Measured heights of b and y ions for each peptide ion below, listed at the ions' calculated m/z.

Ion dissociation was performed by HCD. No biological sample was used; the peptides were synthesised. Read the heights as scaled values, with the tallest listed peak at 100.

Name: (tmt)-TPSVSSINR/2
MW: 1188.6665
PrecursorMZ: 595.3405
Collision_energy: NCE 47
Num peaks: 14
175.119 100 y(1)
289.162 16 y(2)
331.218 83 b(1)
402.246 10 y(3)
430.235 3 y(8)^2
489.278 10 y(4)
515.303 41 b(3)
576.310 14 y(5)
614.371 20 b(4)
675.378 9 y(6)
701.403 21 b(5)
762.410 14 y(7)
788.435 15 b(6)
859.463 42 y(8)

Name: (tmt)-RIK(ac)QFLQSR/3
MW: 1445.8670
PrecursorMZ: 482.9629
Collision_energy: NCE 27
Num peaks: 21
175.119 99 y(1)
193.639 31 b(1)^2
250.181 8 b(2)^2
252.150 11 y(4)^2
262.151 30 y(2)
325.685 11 y(5)^2
335.234 42 b(3)^2
386.271 6 b(1)
389.714 4 y(6)^2
390.210 74 y(3)
399.263 49 b(4)^2
472.798 67 b(5)^2
499.355 55 b(2)
503.294 82 y(4)
529.340 86 b(6)^2
593.369 100 b(7)^2
636.885 44 b(8)^2
650.362 48 y(5)
778.421 21 y(6)
948.526 6 y(7)
1061.610 4 y(8)

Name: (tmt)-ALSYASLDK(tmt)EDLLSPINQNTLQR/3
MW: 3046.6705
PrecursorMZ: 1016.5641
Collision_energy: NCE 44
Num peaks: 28
175.119 39 y(1)
301.207 100 b(1)
303.178 9 y(2)
414.291 54 b(2)
416.262 9 y(3)
501.323 53 b(3)
517.309 9 y(4)
631.352 8 y(5)
664.387 29 b(4)
704.416 4 b(9)^2
735.424 27 b(5)
759.411 7 y(6)
768.937 2 b(10)^2
822.456 17 b(6)
826.451 42 b(11)^2
873.454 11 y(7)
882.993 6 b(12)^2
935.540 4 b(7)
939.535 3 b(13)^2
983.051 4 b(14)^2
986.538 6 y(8)
1050.567 19 b(8)
1083.591 21 y(9)
1170.623 14 y(10)
1283.707 8 y(11)
1396.791 14 y(12)
1511.818 4 y(13)
1651.894 2 b(11)

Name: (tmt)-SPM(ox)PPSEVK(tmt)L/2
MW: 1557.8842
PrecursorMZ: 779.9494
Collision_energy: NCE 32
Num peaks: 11
317.202 100 b(1)
489.360 14 y(2)
499.808 76 y(7)^2
561.290 29 b(3)
588.428 14 y(3)
621.852 33 y(9)^2
714.402 19 b(9)^2
717.471 5 y(4)
901.556 10 y(6)
998.608 71 y(7)
1242.697 24 y(9)